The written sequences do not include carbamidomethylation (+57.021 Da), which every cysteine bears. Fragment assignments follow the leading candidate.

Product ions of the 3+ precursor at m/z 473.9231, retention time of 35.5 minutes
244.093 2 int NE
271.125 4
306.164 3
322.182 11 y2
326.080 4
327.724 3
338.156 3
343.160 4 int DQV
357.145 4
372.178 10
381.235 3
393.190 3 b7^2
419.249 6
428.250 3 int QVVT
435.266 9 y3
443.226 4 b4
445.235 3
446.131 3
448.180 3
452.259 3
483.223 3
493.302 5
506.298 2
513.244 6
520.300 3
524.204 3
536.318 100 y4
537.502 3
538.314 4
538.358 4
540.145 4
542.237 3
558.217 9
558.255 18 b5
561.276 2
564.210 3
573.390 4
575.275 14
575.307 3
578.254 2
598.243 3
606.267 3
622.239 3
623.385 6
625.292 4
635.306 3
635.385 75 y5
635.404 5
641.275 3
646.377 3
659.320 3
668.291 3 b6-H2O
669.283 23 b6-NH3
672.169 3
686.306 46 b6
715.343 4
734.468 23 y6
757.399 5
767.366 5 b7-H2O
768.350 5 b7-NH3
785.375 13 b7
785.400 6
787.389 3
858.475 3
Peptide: KNEADQVVTLFR
How sure: 99%
Modifications: none; Elemental formula: C62H102N18O20; Precursor error: -3.0 ppm; Intensity explained: 65%; Bonds covered: 7 of 11; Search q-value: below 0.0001; Observed mass: 1418.747 Da; Order taken from the database: K1-A4, F11-R12

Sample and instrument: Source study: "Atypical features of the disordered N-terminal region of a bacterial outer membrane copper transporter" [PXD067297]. The sample is from Caulobacter vibrioides NA1000. Sample details: strain: NA1000; medium: PYE. The protein sample was treated with trypsin for digestion. Analysis was carried out on timsTOF Pro.